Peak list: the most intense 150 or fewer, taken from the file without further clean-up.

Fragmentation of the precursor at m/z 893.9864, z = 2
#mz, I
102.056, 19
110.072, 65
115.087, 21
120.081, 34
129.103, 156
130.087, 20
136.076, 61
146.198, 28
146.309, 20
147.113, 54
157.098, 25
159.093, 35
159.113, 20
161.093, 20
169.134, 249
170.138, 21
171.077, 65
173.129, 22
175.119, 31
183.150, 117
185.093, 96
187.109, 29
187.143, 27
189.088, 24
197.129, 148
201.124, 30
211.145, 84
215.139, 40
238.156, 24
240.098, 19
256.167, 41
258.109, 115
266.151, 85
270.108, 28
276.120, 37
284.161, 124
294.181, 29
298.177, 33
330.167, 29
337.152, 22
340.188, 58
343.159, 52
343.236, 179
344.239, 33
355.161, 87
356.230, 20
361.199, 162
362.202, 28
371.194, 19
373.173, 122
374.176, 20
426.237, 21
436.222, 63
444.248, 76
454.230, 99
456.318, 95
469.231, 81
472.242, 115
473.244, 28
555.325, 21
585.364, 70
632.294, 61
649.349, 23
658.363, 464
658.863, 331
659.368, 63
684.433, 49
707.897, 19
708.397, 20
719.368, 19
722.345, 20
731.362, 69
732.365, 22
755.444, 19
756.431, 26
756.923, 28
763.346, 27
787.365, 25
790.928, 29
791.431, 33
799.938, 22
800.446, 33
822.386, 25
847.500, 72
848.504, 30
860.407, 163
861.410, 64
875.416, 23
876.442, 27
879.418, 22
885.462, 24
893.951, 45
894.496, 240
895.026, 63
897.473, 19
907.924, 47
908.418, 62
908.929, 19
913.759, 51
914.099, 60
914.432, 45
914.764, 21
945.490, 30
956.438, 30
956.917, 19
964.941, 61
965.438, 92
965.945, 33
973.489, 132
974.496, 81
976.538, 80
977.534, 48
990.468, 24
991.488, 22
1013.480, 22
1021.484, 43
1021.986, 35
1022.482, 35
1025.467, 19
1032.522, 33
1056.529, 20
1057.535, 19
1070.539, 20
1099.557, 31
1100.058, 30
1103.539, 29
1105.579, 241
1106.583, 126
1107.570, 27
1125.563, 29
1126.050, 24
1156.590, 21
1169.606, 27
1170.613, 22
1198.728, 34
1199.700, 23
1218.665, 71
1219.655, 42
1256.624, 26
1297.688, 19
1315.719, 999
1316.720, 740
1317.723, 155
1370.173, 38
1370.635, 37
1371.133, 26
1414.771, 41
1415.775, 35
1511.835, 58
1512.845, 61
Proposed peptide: TSSPVPIEEYVELPVK
How sure: 99%
Alternatives: none found
Modified residues: none; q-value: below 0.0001; Organism: Methanococcus maripaludis; Measured neutral mass: 1785.958 Da
Assigned peaks:
| m/z | ion |
|---|---|
| 147.113 | y1 |
| 343.236 | y3 |
| 456.318 | y4 |
| 585.364 | y5 |
| 684.433 | y6 |
| 847.500 | y7 |
| 976.538 | y8 |
| 1105.579 | y9 |
| 1218.665 | y10 |
| 1315.719 | y11 |
| 658.363 | y11^2 |
| 1414.771 | y12 |
| 707.897 | y12^2 |
| 1511.835 | y13 |
| 756.431 | y13^2 |
| 799.938 | y14^2 |
| 189.088 | b2 |
| 276.120 | b3 |
| 373.173 | b4 |
| 472.242 | b5 |
| 1103.539 | b10 |
| 129.103 | y1-H2O |
| 130.087 | y1-NH3 |
| 1297.688 | y11-H2O |
| 649.349 | y11-H2O^2 |
| 790.928 | y14-H2O^2 |
| 791.431 | y14-NH3^2 |
| 171.077 | b2-H2O |
| 258.109 | b3-H2O |
| 355.161 | b4-H2O |
| 454.230 | b5-H2O |
| 161.093 | a2 |
| 444.248 | a5 |
| 885.462 | precursor-NH3^2 |
| 157.098 | internal SP-CO |
| 169.134 | internal PV-CO |
| 183.150 | internal PI-CO |
| 185.093 | internal SP |
| 197.129 | internal PV |
| 211.145 | internal PI |
| 266.151 | internal SPV-H2O |
| 284.161 | internal SPV |
| 294.181 | internal PVP |
| 340.188 | internal PIE |
| 371.194 | internal SSPV |
| 469.231 | internal PIEE |
| 632.294 | internal PIEEY |
| 731.362 | internal PIEEYV |
| 102.056 | imm. E |
| 136.076 | imm. Y |
| 170.138 | internal PV-CO isotope |
| 344.239 | y3 isotope |
| 374.176 | b4 isotope |
| 473.244 | b5 isotope |
| 658.863 | y11^2 isotope |
| 659.368 | y11^2 2nd isotope |
| 708.397 | y12^2 isotope |
| 732.365 | internal PIEEYV isotope |
| 800.446 | y14^2 isotope |
| 848.504 | y7 isotope |
| 977.534 | y8 isotope |
| 1106.583 | y9 isotope |
| 1316.720 | y11 isotope |
| 1317.723 | y11 2nd isotope |
| 1415.775 | y12 isotope |
| 1512.845 | y13 isotope |

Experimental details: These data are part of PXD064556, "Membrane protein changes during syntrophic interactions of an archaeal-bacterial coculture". Organisms in this study: Nitratidesulfovibrio vulgaris str. Hildenborough and Methanococcus maripaludis S2. Recorded for this sample: treatment: monoculture; material: whole cells; medium: CCMA medium, anaerobic, 37 °C; time: stationary phase. Protein cleavage by trypsin. Instrument = Orbitrap Exploris 480; fragmentation = HCD.